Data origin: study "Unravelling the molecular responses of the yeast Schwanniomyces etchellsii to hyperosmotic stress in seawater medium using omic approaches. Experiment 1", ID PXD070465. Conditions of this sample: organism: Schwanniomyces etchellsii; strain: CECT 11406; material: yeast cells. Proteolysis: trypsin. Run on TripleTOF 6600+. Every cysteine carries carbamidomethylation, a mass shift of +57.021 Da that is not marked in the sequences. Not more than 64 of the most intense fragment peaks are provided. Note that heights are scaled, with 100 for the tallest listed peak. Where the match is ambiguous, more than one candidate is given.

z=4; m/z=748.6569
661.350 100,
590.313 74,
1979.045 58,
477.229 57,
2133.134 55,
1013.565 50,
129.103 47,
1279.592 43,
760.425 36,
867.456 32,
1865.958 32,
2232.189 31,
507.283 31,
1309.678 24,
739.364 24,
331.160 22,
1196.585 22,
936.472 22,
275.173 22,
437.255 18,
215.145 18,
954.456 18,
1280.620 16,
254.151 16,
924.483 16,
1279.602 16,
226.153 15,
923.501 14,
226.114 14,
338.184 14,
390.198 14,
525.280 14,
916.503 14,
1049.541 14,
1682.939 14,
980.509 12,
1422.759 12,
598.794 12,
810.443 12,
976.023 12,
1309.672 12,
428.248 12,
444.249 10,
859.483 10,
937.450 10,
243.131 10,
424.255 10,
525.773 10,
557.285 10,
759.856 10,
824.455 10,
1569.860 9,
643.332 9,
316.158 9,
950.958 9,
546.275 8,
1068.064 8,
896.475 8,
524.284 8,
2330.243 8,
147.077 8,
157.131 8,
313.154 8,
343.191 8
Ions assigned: 147.077 -> y1 +Q | 275.173 -> y2 +K | 390.198 -> y3 +D | 477.229 -> y4 +S | 590.313 -> y5 +I | 661.350 -> y6 +A | 760.425 -> y7 +V | 859.483 -> y8 +V | 916.503 -> y9 +G | 1013.565 -> y10 +P | 507.283 -> y10++ | 1569.860 -> y15 | 1682.939 -> y16 +L | 338.184 -> b3 +LSH | 437.255 -> b4 +V | 524.284 -> b5 +S | 739.364 -> b8 +TGG | 954.456 -> b11 +GAS | 1196.585 -> b13 +LE | 598.794 -> b13++ | 1309.672 -> b14 +L | 1422.759 -> b15 +L | 1865.958 -> b19 | 1979.045 -> b20 +L | 2133.134 -> b22 +PG | 2232.189 -> b23 +V | 643.332 -> y6-H2O | 1049.541 -> b12-H2O | 525.280 -> b12-H2O++ | 924.483 -> b19-H2O++ | 254.151 -> internal PGV | 331.160 -> internal SDK | 424.255 -> internal PGVVA | 428.248 -> internal LEGK
Call: LSHVSTGGGASLELLEGKELPGVVAISDKQ
Posterior probability: 0.99
Also possible: none
Theoretical neutral mass: 2990.5924 Da
Precursor mass error: +2.0 ppm
Share of listed intensity explained: 66%
Residues the ladder does not order: L1-H3, T6-G8, G9-S11, L12-E13, E16-E19